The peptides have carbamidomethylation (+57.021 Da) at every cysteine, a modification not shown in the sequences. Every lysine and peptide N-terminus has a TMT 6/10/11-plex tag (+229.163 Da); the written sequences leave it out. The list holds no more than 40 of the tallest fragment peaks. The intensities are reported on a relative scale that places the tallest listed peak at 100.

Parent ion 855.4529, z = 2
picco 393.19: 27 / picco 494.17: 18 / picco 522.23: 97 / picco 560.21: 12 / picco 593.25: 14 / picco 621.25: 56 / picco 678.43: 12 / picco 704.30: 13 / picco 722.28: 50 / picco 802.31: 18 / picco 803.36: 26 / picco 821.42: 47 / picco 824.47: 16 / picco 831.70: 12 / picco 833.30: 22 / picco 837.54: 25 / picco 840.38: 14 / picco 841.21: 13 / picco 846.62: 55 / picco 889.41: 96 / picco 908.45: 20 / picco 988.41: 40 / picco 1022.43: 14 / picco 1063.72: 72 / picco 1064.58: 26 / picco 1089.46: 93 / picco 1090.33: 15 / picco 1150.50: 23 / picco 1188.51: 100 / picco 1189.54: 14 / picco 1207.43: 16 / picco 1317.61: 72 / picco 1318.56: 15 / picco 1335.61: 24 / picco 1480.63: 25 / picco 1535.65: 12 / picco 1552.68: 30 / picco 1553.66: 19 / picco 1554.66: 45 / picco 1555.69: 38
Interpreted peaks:
1188.51: y_11+
522.23: b_2+
889.41: y_8+
1089.46: y_10+
1317.61: y_12+
621.25: b_3+
846.62: precursor-H2O++
722.28: b_4+
821.42: b_5+
988.41: y_9+
393.19: b_1+
803.36: b_5-H2O+
1335.61: b_10+
1150.50: b_8+
908.45: b_6+
802.31: y_7+
494.17: a_2+
1207.43: b_9+
1090.33: y_10+ iso1
1022.43: b_7+
593.25: a_3+
704.30: b_4-H2O+
560.21: y_5+
1535.65: b_12+
First choice: YEVTVSNQGQSLR
Confidence in the match: very high, 99%
Molecular formula: C70[13C]4H121N20[15N]O25
Error: -2.0 ppm
Share of listed intensity explained: 71%
Cleavages seen: 11 of 12
From protein: Integrin alpha-7 (ITGA7, Q13683)
Position in protein: 886-898
Species: Homo sapiens
Precursor neutral mass: 1708.891 Da
Residues the ladder does not order: S11-L12

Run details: The sample derives from Homo sapiens. Protease: trypsin. These are CID spectra acquired on Orbitrap Fusion. The fragment scans are low resolution (about ±0.5 m/z).